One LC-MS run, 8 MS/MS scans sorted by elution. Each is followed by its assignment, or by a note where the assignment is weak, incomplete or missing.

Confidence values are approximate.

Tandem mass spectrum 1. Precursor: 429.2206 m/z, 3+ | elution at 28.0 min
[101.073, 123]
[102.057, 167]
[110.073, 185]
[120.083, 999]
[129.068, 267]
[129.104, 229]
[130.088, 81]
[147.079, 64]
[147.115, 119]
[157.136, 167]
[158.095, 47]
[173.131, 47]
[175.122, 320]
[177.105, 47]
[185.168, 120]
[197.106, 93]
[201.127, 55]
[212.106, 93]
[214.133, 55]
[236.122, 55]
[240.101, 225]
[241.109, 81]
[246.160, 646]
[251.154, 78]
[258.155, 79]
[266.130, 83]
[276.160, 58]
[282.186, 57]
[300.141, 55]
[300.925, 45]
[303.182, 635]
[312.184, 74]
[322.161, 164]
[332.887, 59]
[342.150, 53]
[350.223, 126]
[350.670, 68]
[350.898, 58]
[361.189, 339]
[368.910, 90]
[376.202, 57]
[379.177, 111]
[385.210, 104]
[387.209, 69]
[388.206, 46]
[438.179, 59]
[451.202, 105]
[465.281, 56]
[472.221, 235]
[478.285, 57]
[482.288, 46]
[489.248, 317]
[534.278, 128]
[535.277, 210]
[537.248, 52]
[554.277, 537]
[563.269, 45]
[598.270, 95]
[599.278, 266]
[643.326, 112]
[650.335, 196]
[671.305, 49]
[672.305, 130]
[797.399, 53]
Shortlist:
- VIHQN(deam)GFQDAR (95%)
Molecular formula: C55H84N18O18
Matched intensity: 42%
Ions assigned: imm. Q 101.073 | imm. H 110.073 | imm. F 120.083 | y1-NH3 158.095 | y1 175.122 | a2 185.168 | y4-H2O 2+ 236.122 | y2 246.160 | b3 350.223 | y3 361.189 | int(HQN(deam)G) 438.179 | y4-NH3 472.221 | b4 478.285 | y4 489.248 | y9 2+ 537.248 | parent 2+ 643.326 | b6 650.335 | b7 797.399

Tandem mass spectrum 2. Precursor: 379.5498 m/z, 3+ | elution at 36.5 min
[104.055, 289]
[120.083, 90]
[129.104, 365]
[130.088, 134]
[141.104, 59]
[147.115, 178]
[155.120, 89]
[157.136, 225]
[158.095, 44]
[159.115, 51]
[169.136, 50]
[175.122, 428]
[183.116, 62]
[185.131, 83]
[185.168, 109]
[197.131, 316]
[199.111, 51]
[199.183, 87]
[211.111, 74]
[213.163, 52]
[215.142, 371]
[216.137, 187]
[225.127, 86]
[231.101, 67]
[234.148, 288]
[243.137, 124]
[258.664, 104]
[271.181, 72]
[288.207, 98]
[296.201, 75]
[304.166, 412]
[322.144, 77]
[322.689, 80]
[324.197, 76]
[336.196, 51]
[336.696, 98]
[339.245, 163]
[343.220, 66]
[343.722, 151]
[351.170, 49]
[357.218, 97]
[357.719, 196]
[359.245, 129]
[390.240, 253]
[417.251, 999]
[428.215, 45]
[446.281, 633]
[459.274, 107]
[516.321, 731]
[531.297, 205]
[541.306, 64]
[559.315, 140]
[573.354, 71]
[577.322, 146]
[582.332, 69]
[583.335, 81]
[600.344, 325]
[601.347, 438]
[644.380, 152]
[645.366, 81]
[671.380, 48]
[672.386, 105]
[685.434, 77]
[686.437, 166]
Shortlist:
- SKTEIMSALR picked at isotope +1 (99%)
Molecular formula: C47H86N14O16S
Matched intensity: 21%
Ions assigned: imm. M 104.055 | y1-NH3 158.095 | y1 175.122 | b2-NH3 199.111 | b2 216.137 | y2-NH3 271.181 | y2 288.207 | y3 359.245 | y4 446.281 | b5-H2O 541.306 | b5 559.315 | y5 577.322

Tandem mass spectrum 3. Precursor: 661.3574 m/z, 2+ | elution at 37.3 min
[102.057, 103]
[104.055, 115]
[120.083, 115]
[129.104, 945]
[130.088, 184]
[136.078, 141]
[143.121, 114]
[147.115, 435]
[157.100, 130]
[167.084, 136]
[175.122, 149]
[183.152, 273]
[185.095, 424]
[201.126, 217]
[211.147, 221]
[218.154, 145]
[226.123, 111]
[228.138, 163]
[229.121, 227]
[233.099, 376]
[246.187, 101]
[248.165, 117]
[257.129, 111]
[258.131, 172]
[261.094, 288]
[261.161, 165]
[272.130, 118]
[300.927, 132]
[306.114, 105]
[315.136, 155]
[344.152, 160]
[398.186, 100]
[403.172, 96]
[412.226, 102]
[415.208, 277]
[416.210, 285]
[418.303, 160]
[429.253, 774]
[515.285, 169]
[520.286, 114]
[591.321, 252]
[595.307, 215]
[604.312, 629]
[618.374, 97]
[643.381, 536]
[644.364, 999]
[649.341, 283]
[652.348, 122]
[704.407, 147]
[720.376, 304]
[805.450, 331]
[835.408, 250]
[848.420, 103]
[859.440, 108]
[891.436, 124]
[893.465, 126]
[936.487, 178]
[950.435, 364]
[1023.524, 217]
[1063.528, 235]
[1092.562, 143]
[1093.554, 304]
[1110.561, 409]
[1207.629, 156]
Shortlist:
- IPSSMTIANGTTK picked at isotope +1 (99%)
Molecular formula: C55H97N15O20S
Matched intensity: 39%
Ions assigned: imm. M 104.055 | y1-H2O 129.104 | y1-NH3 130.088 | y1 147.115 | a2 183.152 | b2 211.147 | y2 248.165 | int(PSS) 272.130 | int(SSM) 306.114 | int(PSSM) 403.172 | y5 520.286 | y6 591.321 | y12-H2O 2+ 595.307 | y12 2+ 604.312 | parent-NH3 2+ 652.348 | y7 704.407 | y8 805.450 | y9 936.487 | y10 1023.524 | y11-H2O 1092.562 | y11-NH3 1093.554 | y11 1110.561 | y12 1207.629

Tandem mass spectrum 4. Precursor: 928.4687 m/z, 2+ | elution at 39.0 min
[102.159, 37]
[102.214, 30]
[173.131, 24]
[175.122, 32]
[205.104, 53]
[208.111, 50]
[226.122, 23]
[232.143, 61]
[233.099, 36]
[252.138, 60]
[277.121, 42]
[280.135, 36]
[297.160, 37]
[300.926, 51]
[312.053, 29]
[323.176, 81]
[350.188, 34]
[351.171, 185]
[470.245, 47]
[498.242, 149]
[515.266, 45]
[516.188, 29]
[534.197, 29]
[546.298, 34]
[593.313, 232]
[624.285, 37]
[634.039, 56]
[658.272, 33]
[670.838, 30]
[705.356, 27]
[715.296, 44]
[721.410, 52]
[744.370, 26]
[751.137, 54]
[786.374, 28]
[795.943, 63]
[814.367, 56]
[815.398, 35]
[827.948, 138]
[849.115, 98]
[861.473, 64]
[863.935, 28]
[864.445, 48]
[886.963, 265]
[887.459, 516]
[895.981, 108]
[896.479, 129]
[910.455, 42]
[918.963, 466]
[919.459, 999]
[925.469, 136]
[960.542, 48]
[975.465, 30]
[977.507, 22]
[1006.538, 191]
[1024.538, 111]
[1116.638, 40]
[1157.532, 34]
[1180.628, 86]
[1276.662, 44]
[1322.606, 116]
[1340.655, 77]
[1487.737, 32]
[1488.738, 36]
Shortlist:
- QPAAFC(cam)GVVGM(ox)KPTYGR picked at isotope +1 (99%)
Molecular formula: C81H127N23O23S2
Matched intensity: 59%
Ions assigned: y1 175.122 | b2-H2O 208.111 | b2 226.122 | y2 232.143 | b3-NH3 280.135 | b3 297.160 | b4-H2O 350.188 | b4-NH3 351.171 | b5-NH3 498.242 | b5 515.266 | y5 593.313 | b6-NH3 658.272 | y12 2+ 670.838 | b7-NH3 715.296 | y6 721.410 | y13 2+ 744.370 | b8-NH3 814.367 | y8-CH4SO 861.473 | y16 2+ 863.935 | parent-H2O 2+ 918.963 | parent-NH3 2+ 919.459 | y8 925.469 | y9-CH4SO 960.542 | y9-H2O 1006.538 | y9 1024.538 | y11-CH4SO 1116.638 | y11 1180.628 | y12-CH4SO 1276.662 | y12 1340.655 | y13 1487.737 | y13 isotope 1488.738

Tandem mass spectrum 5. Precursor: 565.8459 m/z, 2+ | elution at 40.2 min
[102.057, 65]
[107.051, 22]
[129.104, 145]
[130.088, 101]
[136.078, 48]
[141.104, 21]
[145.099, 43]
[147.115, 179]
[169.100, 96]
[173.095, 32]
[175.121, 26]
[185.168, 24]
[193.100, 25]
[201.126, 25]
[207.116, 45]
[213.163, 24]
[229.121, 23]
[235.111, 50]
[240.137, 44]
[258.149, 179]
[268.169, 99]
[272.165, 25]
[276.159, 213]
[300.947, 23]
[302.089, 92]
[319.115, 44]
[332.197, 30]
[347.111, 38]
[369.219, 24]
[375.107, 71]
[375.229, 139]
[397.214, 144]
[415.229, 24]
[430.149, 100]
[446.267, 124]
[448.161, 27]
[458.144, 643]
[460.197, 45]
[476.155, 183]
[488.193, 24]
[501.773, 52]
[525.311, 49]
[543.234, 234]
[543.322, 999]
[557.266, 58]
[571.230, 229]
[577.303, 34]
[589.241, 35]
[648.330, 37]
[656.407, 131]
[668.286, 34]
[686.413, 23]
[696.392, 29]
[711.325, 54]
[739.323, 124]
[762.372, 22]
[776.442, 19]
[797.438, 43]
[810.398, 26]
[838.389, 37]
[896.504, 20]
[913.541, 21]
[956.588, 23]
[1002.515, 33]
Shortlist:
- RPFTAIIGGAK (35%)
Ions assigned: y1-NH3 130.088 | y1 147.115 | y2-NH3 201.126 | y3-NH3 258.149 | y4 332.197 | b9-NH3 896.504 | b9 913.541

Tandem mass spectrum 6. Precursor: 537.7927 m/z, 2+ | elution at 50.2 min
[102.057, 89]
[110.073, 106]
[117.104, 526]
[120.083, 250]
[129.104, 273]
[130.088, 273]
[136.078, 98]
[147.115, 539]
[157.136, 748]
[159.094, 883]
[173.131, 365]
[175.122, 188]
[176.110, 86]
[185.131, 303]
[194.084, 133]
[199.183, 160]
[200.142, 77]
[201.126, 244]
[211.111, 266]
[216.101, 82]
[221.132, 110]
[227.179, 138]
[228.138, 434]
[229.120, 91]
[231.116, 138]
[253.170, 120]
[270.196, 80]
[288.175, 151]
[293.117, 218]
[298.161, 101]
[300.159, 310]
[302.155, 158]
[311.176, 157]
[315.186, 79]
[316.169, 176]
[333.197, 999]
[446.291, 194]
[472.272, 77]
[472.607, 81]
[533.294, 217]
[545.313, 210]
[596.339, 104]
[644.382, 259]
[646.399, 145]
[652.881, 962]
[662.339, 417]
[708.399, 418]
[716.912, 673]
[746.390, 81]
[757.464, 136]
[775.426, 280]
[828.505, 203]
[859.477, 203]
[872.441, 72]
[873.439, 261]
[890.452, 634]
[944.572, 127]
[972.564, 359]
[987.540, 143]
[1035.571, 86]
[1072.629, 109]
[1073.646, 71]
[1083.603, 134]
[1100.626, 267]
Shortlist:
- ALDIEMNLR (99%)
Molecular formula: C45H79N13O15S
Matched intensity: 21%
Ions assigned: imm. E 102.057 | a2 157.136 | y1 175.122 | b2 185.131 | y2-H2O 270.196 | b3 300.159 | y4 533.294 | y5 662.339 | y6 775.426 | y7-H2O 872.441 | y7 890.452

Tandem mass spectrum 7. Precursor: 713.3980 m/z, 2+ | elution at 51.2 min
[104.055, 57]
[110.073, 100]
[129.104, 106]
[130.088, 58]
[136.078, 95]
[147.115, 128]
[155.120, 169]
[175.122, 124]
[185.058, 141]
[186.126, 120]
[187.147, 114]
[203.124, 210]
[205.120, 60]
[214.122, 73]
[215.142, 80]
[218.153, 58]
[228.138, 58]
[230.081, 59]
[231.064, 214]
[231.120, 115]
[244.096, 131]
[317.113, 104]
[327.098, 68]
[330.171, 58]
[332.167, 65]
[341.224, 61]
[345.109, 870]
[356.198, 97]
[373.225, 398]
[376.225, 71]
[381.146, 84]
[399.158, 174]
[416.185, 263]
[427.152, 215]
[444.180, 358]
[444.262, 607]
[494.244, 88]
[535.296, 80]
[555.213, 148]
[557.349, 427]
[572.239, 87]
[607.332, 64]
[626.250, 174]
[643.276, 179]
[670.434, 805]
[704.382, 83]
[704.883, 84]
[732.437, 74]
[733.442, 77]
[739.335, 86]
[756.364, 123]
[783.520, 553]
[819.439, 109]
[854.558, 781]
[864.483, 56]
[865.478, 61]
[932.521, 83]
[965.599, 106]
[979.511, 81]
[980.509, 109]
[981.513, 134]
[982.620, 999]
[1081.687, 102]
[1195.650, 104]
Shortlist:
- N(deam)DNVQAIIIAPTR (75%)
- NDN(deam)VQAIIIAPTR (20%)
Same sequence; the site is what is uncertain.
Ions assigned, assuming the first: y1 175.122 | int(NV-CO) 186.126 | int(NV) 214.122 | int(VQ) 228.138 | int(DN) 230.081 | b2 231.064 | a3 317.113 | b3-H2O 327.098 | b3 345.109 | y3-NH3 356.198 | y3 373.225 | a4 416.185 | b4-NH3 427.152 | b4 444.180 | y4 444.262 | b5-NH3 555.213 | y5 557.349 | b5 572.239 | b6-NH3 626.250 | b6 643.276 | y6 670.434 | parent-NH3 2+ 704.883 | b7-NH3 739.335 | b7 756.364 | y7 783.520 | y8 854.558 | y9-NH3 965.599 | y9 982.620 | y10 1081.687

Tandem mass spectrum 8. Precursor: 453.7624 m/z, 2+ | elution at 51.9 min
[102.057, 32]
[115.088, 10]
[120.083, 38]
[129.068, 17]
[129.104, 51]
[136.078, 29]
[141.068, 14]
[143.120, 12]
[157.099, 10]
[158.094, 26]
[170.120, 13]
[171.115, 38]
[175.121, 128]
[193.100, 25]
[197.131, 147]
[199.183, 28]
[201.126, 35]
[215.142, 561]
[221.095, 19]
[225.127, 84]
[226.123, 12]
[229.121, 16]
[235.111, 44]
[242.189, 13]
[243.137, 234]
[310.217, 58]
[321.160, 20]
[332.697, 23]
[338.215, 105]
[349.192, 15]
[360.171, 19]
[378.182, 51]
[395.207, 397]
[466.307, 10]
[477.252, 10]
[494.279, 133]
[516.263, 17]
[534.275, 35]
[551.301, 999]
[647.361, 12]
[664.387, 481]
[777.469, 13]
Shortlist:
- ELIGVGYR (99%)
Molecular formula: C41H67N11O12
Matched intensity: 87%
Ions assigned: a1 102.057 | int(GV-CO) 129.104 | imm. Y 136.078 | int(IG-CO) 143.120 | int(GV) 157.099 | y1-NH3 158.094 | int(IG) 171.115 | y1 175.121 | int(GY-CO) 193.100 | a2 215.142 | int(GY) 221.095 | b2-H2O 225.127 | b2 243.137 | y2-NH3 321.160 | y6 2+ 332.697 | b3-H2O 338.215 | y3-NH3 378.182 | y3 395.207 | y4-NH3 477.252 | y4 494.279 | y5-NH3 534.275 | y5 551.301 | y6-NH3 647.361 | y6 664.387 | y7 777.469

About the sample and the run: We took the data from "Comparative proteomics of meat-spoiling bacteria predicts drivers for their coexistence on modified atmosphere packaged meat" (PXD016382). Experimental condition: material: bacterial cells; medium: meat simulation medium; time: exponential growth phase. The protease used was trypsin. The mass spectrometer used was Q Exactive HF-X, with HCD as the fragmentation method.